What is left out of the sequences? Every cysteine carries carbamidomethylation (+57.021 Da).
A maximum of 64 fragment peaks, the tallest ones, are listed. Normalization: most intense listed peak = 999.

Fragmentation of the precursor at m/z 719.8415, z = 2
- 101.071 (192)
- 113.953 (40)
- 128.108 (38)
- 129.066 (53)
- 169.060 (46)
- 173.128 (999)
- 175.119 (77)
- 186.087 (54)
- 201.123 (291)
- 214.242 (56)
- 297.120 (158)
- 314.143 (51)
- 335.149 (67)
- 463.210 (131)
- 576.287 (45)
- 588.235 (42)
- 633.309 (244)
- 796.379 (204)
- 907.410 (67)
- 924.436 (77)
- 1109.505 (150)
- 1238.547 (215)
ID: TVEGQQYGIQCR (0.99)
Formula: C59H95N19O21S | Monoisotopic mass: 1437.6671 Da | Error: +1.0 ppm | Cleavages seen: 9 of 11 | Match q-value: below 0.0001 | Precursor neutral mass: 1437.668 Da
Annotated peaks:
101.071  Q immonium
173.128  a2
175.119  y1
186.087  internal-GQ
201.123  b2
314.143  internal-GQQ
335.149  y2
463.210  y3
576.287  y4
633.309  y5
796.379  y6
907.410  y7-NH3
924.436  y7
1109.505  y9
1238.547  y10

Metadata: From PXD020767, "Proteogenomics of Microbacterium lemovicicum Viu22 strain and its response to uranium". The biological material was derived from Microbacterium sp. LEw-1055. Sample conditions: strain: Viu22. The proteins underwent trypsin digestion. Source instrument: Q Exactive HF.